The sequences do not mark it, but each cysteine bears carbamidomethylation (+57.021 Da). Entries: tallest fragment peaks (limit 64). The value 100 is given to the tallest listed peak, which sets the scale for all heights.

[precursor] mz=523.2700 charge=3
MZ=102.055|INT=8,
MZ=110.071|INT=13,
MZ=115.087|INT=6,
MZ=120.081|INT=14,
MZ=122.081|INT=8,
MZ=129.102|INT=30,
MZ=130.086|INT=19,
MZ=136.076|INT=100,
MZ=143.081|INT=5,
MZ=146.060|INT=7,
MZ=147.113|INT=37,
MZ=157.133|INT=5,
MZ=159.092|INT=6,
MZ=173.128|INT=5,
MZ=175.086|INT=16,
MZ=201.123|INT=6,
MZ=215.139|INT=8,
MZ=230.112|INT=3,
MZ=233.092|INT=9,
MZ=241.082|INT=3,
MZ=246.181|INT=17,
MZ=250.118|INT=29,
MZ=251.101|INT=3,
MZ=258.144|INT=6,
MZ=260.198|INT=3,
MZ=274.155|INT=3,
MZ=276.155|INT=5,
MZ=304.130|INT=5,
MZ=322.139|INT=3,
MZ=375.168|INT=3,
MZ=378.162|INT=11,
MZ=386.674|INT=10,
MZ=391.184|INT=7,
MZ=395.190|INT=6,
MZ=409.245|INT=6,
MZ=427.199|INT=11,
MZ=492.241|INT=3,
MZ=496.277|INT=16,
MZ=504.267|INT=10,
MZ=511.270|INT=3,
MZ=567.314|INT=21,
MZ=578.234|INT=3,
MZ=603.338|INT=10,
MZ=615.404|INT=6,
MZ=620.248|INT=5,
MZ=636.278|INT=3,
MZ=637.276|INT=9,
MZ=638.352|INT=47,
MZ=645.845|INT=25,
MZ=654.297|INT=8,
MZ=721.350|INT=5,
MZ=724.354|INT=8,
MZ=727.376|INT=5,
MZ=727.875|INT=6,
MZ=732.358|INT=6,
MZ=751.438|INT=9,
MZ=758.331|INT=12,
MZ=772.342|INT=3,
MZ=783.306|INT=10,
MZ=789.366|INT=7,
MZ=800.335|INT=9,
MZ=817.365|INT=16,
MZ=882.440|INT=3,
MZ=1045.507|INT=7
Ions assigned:
- 115.087: internal AA-CO
- 129.102: y1-H2O
- 130.086: y1-NH3
- 136.076: Y immonium
- 143.081: internal AA
- 147.113: y1
- 230.112: internal AAS
- 233.092: internal SY-H2O
- 246.181: y2
- 250.118: a2
- 251.101: internal SY
- 304.130: internal ASY-H2O
- 322.139: internal ASY
- 409.245: y3
- 492.241: b8-H2O^2+
- 496.277: y4
- 567.314: y5
- 637.276: b5-NH3
- 638.352: y6
- 645.845: y11^2+
- 654.297: b5
- 727.376: y12^2+
- 727.875: y12^2+ 13C
- 751.438: y7
- 789.366: a6
- 800.335: b6-NH3
- 817.365: b6
Proposed peptide: NYGRYYIAASYVK 0.99
PTMs: none
Chemical formula: C74H106N18O20
Share of listed intensity explained: 64%
From protein: Gamma-glutamyl hydrolase (GGH, Q92820)
Location: 50-62
Organism: Homo sapiens

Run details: The sample analysed here came from Homo sapiens. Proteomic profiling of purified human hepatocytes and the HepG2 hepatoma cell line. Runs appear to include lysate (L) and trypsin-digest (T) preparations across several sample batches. Experimental condition: method: Q Exactive, LC-MS/MS. The protein sample was treated with trypsin for digestion. MS/MS fragmentation: HCD.